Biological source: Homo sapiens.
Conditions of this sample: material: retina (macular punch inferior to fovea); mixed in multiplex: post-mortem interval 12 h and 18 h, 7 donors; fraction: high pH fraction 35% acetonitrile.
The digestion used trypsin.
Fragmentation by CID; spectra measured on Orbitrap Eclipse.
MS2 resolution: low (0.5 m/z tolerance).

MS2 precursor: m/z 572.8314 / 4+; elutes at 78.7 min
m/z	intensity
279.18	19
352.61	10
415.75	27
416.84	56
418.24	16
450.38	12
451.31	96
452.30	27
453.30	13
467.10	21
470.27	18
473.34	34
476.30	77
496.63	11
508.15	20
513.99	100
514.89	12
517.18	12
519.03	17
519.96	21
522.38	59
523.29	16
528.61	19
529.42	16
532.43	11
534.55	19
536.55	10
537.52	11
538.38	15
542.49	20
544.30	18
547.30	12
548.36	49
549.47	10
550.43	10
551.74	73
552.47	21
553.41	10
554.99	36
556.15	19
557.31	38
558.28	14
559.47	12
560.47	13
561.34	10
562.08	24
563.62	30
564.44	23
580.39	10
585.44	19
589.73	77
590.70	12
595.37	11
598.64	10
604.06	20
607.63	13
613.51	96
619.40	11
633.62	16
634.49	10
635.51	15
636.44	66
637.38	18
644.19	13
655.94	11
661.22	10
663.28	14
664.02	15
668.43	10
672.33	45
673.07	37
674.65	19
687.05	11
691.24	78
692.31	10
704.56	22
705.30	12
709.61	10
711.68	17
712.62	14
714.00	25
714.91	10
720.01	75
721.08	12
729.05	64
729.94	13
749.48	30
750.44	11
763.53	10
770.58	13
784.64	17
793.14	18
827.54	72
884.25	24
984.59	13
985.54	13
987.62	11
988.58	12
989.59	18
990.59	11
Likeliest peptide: (tmtpro)-DHFQLGSLSHLLNAK(tmtpro) - near certain, 99%
Mods: a TMTpro tag on the N-terminus and a TMTpro tag on K15 | Elemental formula: C91[13C]14H168N24[15N]4O28 | Matched intensity: 44% | Bond coverage: 10 of 14 | Organism: Homo sapiens | Measured neutral mass: 2287.296 Da | Order not fixed by the main ion series: D1-H2, S7-H10
Explained peaks:
513.99,b11 3+
451.31,y1
613.51,b14 3+
589.73,b13 3+
476.30,b10 3+
551.74,b12 3+
636.44,y3
729.05,y11 2+
522.38,y2
416.84,b4 2+
672.33,y10 2+
557.31,b2
473.34,b5 2+
749.48,y4
452.30,y1 13C
714.00,b10 2+
637.38,y3 13C
793.14,y12 2+
523.29,y2 13C
558.28,b2 13C
644.19,y9 2+
770.58,b11 2+
750.44,y4 13C
619.40,y3-NH3